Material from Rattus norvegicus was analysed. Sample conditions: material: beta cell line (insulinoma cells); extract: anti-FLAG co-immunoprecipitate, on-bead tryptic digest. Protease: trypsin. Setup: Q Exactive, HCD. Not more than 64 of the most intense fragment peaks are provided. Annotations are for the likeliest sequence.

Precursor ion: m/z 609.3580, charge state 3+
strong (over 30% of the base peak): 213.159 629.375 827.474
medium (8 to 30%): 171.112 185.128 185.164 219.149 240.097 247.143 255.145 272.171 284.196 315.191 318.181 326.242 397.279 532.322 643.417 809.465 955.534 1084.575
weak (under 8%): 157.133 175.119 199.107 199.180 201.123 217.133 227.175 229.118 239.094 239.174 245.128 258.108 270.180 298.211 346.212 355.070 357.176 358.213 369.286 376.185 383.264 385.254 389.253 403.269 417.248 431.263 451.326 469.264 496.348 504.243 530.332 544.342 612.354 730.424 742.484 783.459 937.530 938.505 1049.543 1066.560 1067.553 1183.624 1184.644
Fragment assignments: y1 = 175.119, y2 = 272.171, y3 = 385.254, y4 = 532.322, y5 = 629.375, y5++ = 315.191, y6 = 730.424, y7 = 827.474, y8 = 955.534, y9 = 1084.575, b2 = 213.159, b3 = 326.242, b4 = 397.279, b5 = 496.348, b6 = 643.417, b7 = 742.484, y2-NH3 = 255.145, y5-NH3 = 612.354, y7-H2O = 809.465, y8-H2O = 937.530, y8-NH3 = 938.505, y8-H2O++ = 469.264, y9-H2O = 1066.560, y9-NH3 = 1067.553, a2 = 185.164, a4 = 369.286, int(LA-CO) = 157.133, int(AV) = 171.112, int(LA) = 185.128, int(PT) = 199.107, int(LL-CO) = 199.180, int(VE-CO) = 201.123, int(PF-CO) = 217.133, int(VF-CO) = 219.149, int(LL) = 227.175, int(VE) = 229.118, int(EQ-H2O) = 240.097, int(PF) = 245.128, int(VF) = 247.143, int(EQ) = 258.108, int(LAV) = 284.196, int(LLA) = 298.211, int(AVF) = 318.181, int(VFV) = 346.212, int(VEQ) = 357.176, int(PFL) = 358.213, int(FVE) = 376.185, int(AVFV) = 417.248, int(LAVF) = 431.263, int(FVEQ) = 504.243
Top candidate: VLLAVFVEQPTPFLPR 99%
Modified residues: none
Molecular formula: C89H140N20O21
Calculated monoisotopic mass: 1825.0502 Da
Share of listed intensity explained: 90%
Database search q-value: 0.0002